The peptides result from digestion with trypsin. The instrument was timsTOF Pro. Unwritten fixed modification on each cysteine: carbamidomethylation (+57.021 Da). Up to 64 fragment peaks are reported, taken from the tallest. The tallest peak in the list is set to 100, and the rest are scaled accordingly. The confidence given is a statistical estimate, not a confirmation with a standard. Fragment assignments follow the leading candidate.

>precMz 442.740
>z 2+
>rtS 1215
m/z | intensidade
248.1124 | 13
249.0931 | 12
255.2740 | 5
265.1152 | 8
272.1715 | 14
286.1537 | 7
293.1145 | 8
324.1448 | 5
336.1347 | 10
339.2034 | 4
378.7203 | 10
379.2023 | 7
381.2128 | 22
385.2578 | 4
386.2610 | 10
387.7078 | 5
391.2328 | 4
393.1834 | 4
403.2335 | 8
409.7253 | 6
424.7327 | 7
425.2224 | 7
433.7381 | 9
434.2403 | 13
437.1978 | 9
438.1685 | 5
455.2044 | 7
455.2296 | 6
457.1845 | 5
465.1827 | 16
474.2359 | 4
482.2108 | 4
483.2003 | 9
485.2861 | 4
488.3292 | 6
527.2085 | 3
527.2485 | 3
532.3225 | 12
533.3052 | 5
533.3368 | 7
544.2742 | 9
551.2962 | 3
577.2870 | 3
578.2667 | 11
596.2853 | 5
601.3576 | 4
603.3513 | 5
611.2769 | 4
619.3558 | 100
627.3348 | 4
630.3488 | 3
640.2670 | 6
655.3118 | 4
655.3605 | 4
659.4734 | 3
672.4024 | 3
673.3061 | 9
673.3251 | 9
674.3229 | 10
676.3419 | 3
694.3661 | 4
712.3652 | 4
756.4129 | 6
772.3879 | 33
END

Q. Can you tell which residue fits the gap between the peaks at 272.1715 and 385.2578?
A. They sit 113.0863 apart, and that matches leucine or isoleucine (L/I) (residue mass 113.0841).

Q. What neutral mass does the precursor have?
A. Result 883.465 Da; calc: (m/z − 1.00728) × 2.

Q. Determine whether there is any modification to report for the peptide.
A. No, nothing to report.

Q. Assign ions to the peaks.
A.
m/z 272.1715: y2 +PR
m/z 385.2578: y3 +L
m/z 532.3225: y4 +F
m/z 619.3558: y5 +S
m/z 756.4129: y6 +H
m/z 248.1124: b2-H2O
m/z 336.1347: b3-NH3
m/z 482.2108: b4-H2O
m/z 483.2003: b4-NH3
m/z 596.2853: b5-NH3
m/z 433.7381: precursor-H2O++

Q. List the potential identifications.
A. QHSFLPR - 0.99

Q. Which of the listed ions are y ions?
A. y2, y3, y4, y5 and y6.

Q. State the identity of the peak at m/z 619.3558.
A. m/z 619.3558 corresponds to y5, i.e. the last 5 residues (SFLPR), charge 1+.